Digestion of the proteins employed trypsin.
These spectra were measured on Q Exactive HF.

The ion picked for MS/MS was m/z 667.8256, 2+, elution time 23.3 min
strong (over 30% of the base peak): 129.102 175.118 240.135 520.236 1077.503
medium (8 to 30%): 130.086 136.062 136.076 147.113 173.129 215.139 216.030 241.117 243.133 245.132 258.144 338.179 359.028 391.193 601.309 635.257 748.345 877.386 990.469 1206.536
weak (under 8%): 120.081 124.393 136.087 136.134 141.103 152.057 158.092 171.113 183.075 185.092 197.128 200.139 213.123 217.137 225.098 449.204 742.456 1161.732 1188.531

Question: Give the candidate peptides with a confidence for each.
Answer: KESIELDESER
Reliability: 99%

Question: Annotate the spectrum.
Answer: 158.092 y1-NH3+, 175.118 y1+, 215.139 internal IE-CO, 240.135 b2-H2O+, 241.117 b2-NH3+, 243.133 internal IE, 258.144 b2+, 391.193 y3+, 520.236 y4+, 635.257 y5+, 748.345 y6+, 877.386 y7+, 990.469 y8+, 1077.503 y9+, 1188.531 y10-H2O+, 1206.536 y10+

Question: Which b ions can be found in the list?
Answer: b2.

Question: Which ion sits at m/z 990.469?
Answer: The identity of the m/z 990.469 peak is y8+: the last 8 residues (IELDESER), charge 1+.

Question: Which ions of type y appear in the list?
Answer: y1, y3, y4, y5, y6, y7, y8, y9 and y10.